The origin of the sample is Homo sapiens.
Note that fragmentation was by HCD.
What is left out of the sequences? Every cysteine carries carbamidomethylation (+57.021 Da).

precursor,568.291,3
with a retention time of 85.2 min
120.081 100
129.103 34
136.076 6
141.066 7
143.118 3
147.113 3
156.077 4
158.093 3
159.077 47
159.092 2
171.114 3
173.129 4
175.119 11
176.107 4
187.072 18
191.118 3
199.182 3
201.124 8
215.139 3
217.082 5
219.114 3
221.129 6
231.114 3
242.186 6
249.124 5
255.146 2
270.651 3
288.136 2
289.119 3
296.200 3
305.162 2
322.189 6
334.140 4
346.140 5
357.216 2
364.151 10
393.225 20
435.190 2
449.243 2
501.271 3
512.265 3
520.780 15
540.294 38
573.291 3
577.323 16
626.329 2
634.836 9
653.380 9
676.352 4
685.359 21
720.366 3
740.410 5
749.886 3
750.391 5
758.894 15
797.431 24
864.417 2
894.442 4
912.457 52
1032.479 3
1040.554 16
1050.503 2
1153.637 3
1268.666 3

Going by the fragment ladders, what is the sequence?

The precursor sits at m/z 568.291 with charge 3+, so the neutral mass is 1701.851 Da.

y ions, from the C-terminus, starting at water plus a proton (19.018):
y1 175.119: +156.101 = R
y2 322.189: +147.070 = F
y3 393.225: +71.036 = A
y4 540.294: +147.069 = F
y5 653.380: +113.086 = L/I
y6 740.410: +87.030 = S
y7 797.431: +57.021 = G
y8 912.457: +115.026 = perhaps D
y9 1040.554: +128.097 = K
y10 1153.637: +113.083 = L/I
y11 1268.666: +115.029 = D
Remaining mass between the last y ion and MH+: 434.19 = an unassigned stretch

The b-ion series, read from the N-terminus, with a start of 1.007 (one proton):
b ion 187.072: +186.065 = a gap that may be W, or A + D, or E + G (this step gives no order)
b ion 334.140: +147.068 = F
b ion 435.190: +101.050 = T

Result: [186.065 Da]FTDLK[115.026 Da]GSLFAFR, incomplete where a mass is shown. L = Leu or Ile.

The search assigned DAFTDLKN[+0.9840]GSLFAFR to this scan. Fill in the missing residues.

- DA: calculated 186.064, observed 186.065
- N[+0.9840]: calculated 115.027, observed 115.026
Peptide mass: 1701.836 Da (calculated).

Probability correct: 0.90
Assigned peaks: y1 +R at 175.119, y2 +F at 322.189, y3 +A at 393.225, y4 +F at 540.294, y4^2 at 270.651, y5 +L at 653.380, y6 +S at 740.410, y7 +G at 797.431, y8 +N[+0.9840] at 912.457, y9 +K at 1040.554, y9^2 at 520.780, y10 +L at 1153.637, y10^2 at 577.323, y11 +D at 1268.666, y11^2 at 634.836, y12^2 +T at 685.359, y13^2 +F at 758.894, b2 +DA at 187.072, b3 +F at 334.140, b4 +T at 435.190, y1-17 at 158.093, y2-17 at 305.162, y8-18 at 894.442, y9-17^2 at 512.265, y11-17^2 at 626.329, y12-18^2 at 676.352, y13-18^2 at 749.886, a2 at 159.077, internal SL-28 at 173.129, internal AF-28 at 191.118, internal SL at 201.124, internal TD at 217.082, internal AF at 219.114, internal FT-28 at 221.129, internal FT-18 at 231.114, internal LK at 242.186, internal FT at 249.124, internal FTD-18 at 346.140, internal DLK at 357.216, internal FTD at 364.151, immonium F at 120.081, y13-18^2 iso1 at 750.391